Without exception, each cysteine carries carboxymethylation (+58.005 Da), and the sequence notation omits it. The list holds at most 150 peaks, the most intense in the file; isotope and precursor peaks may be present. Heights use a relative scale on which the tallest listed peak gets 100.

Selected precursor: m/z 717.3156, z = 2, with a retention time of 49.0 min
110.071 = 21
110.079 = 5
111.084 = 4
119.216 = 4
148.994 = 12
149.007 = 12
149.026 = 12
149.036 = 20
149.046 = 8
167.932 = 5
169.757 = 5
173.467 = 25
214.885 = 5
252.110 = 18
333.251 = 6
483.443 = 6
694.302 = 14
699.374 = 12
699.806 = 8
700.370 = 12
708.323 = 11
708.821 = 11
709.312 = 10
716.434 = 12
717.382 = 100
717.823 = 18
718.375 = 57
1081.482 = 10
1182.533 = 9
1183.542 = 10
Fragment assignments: 694.302 -> y(5), 1081.482 -> y(9), 1182.533 -> y(10), 252.110 -> b(2), 708.323 -> parent-H2O 2+, 110.071 -> immonium H, 708.821 -> parent-H2O 2+ isotope, 1183.542 -> y(10) isotope
Call: HNTNTATPFCNR (90%)
Formula: C58H88N20O21S
Share of listed intensity explained: 23%
Backbone bonds with an ion: 3 of 11
Protein: EH domain-binding protein 1 (EHBP1, Q8NDI1)
Precursor neutral mass: 1432.617 Da

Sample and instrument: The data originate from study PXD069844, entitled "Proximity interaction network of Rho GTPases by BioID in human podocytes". Organism: Homo sapiens. Conditions of this sample: material: immortalized podocytes, streptavidin pulldown; treatment: BioID bait Rac1; genotype: wild type. The protease used was trypsin. Spectra from Orbitrap Fusion.